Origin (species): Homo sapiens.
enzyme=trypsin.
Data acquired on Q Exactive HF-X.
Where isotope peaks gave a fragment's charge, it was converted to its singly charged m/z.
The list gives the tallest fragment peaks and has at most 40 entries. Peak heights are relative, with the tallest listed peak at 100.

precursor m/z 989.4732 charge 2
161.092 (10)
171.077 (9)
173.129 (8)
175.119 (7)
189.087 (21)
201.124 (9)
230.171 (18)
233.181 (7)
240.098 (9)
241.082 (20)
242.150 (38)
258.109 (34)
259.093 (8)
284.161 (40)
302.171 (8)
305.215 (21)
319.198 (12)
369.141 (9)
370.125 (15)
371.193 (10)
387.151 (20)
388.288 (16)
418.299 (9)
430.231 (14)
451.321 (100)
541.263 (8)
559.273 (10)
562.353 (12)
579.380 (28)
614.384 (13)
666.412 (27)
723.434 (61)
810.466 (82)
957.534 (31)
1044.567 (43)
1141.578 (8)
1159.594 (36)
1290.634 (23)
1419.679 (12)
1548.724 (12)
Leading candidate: TSLQEEMDSFSGSQK[+304.2071] (99%)
Mods: a TMTpro tag on K15; Elemental formula: C76[13C]7H133N19[15N]2O32S; Precursor error: -0.2 ppm; Bonds covered: 13 of 14; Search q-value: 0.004; Organism: Homo sapiens
Interpreted peaks:
451.321 y1
810.466 y5
723.434 y4
1044.567 y7
284.161 b3-H2O
242.150 LQ internal
1159.594 y8
258.109 QE internal
957.534 y6
579.380 y2
666.412 y3
1290.634 y9
305.215 intact tag
189.087 b2
241.082 EE-H2O internal
387.151 QEE internal
430.231 b4
1419.679 y10
562.353 y2-NH3
1548.724 y11
371.193 LQE internal
161.092 a2
559.273 b5
201.124 SL internal
171.077 b2-H2O
369.141 QEE-H2O internal
240.098 QE-H2O internal
259.093 EE internal
173.129 SL-CO internal
1141.578 y8-H2O
302.171 b3
541.263 b5-H2O